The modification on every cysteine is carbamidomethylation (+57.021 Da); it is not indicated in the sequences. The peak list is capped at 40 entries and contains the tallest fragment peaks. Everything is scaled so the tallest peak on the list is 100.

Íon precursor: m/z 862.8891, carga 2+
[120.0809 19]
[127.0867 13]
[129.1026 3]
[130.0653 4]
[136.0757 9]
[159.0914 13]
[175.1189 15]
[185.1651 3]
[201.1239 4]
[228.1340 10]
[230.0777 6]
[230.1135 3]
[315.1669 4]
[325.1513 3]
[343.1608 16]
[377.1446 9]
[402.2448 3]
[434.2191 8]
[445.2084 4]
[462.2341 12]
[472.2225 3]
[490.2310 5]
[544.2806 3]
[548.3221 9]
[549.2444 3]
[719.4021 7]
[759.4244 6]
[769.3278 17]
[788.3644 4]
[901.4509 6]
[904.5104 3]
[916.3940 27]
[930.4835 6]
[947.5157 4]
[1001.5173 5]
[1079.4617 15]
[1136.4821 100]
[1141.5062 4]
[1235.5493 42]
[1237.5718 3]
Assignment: FDGGLVGYFGYDCVR (confidence 99%)
Chemical formula: C79H109N19O23S | Precursor mass error: -1.6 ppm | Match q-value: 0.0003 | Measured neutral mass: 1723.764 Da | Residues the ladder does not order: F1-G4, G10-Y11, C13-V14
Assignments:
[120.0809 19] Imm-F
[127.0867 13] none
[129.1026 3] none
[130.0653 4] none
[136.0757 9] Imm-Y
[159.0914 13] none
[175.1189 15] y1
[185.1651 3] none
[201.1239 4] none
[228.1340 10] int. GGL
[230.0777 6] int. DGG
[230.1135 3] none
[315.1669 4] none
[325.1513 3] none
[343.1608 16] int. DGGL
[377.1446 9] b4
[402.2448 3] none
[434.2191 8] y3
[445.2084 4] none
[462.2341 12] a5
[472.2225 3] b5-H2O
[490.2310 5] b5
[544.2806 3] none
[548.3221 9] none
[549.2444 3] y4
[719.4021 7] none
[759.4244 6] none
[769.3278 17] y6
[788.3644 4] none
[901.4509 6] none
[904.5104 3] none
[916.3940 27] y7
[930.4835 6] none
[947.5157 4] none
[1001.5173 5] none
[1079.4617 15] y8
[1136.4821 100] y9
[1141.5062 4] none
[1235.5493 42] y10
[1237.5718 3] none

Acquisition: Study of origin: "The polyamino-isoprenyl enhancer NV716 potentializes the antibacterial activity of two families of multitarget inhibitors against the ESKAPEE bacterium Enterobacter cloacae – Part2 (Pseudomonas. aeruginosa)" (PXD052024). Taxon: Pseudomonas aeruginosa BWHPSA046. Experimental condition: strain: PAO1; material: total cell lysate; extract: streptavidin enrichment of desthiobiotin-clicked proteins. Digestion: trypsin. The peptides were measured on Q Exactive Plus. Fragments with a clear isotope pattern were recalculated as singly charged ions.